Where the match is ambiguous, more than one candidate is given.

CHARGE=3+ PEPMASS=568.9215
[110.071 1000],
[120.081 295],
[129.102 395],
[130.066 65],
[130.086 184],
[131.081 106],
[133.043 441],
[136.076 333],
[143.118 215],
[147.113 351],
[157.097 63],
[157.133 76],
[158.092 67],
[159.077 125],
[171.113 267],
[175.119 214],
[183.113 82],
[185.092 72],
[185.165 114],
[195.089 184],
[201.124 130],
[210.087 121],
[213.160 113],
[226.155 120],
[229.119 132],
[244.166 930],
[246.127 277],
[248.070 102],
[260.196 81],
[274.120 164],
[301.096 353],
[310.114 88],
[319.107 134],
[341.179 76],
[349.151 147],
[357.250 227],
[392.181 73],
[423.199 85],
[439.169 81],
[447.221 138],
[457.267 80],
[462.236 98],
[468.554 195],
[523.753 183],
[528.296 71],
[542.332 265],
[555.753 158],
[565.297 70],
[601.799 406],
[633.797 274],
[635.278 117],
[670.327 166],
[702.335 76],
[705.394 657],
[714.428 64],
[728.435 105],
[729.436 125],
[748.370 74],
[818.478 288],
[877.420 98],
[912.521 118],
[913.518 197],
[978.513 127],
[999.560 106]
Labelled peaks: none
Proposed peptide: unknown
Observed mass: 1703.743 Da

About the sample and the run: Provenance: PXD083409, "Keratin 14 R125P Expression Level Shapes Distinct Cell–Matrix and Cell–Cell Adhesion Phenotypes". The sample was taken from Homo sapiens. Conditions of this sample: material: integrin adhesion complexes from keratinocytes; time: 72 h culture; extract: DTBP-crosslinked integrin adhesion complex isolation, in-gel trypsin digestion. The proteins underwent trypsin digestion. Tandem mass spectra were obtained on Q Exactive HF.